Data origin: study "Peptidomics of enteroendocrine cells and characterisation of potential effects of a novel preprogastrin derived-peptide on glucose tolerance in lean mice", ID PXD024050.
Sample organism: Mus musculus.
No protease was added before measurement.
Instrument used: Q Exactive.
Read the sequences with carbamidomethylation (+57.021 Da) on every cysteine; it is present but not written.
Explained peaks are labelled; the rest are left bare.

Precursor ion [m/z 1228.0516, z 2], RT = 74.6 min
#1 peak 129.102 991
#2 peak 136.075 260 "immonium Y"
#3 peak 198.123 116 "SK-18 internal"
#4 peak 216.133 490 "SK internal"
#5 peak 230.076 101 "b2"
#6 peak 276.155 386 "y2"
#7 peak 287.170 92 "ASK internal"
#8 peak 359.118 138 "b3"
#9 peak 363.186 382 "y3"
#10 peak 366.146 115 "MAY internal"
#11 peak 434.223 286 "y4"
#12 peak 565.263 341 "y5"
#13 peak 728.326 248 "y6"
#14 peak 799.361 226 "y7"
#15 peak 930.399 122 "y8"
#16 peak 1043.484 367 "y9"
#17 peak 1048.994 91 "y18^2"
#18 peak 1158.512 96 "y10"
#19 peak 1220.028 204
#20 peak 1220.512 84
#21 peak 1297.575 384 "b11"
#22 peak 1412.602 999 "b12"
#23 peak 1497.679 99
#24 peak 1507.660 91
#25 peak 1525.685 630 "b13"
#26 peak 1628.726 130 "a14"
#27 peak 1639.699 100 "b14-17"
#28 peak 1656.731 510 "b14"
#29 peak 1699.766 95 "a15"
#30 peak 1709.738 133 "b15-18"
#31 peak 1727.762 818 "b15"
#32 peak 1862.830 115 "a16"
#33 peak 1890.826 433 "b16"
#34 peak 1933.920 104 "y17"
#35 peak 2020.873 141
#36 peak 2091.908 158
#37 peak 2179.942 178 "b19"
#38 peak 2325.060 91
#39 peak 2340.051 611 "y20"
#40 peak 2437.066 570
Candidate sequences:
* DNEYGYSNRVVDLMAYMASKE | 0.99
Modifications: none
Monoisotopic mass: 2454.0832 Da
Share of listed intensity explained: 79%
Bond coverage: 13 of 20
Measured neutral mass: 2454.089 Da
Order taken from the database: G5-V11, K20-E21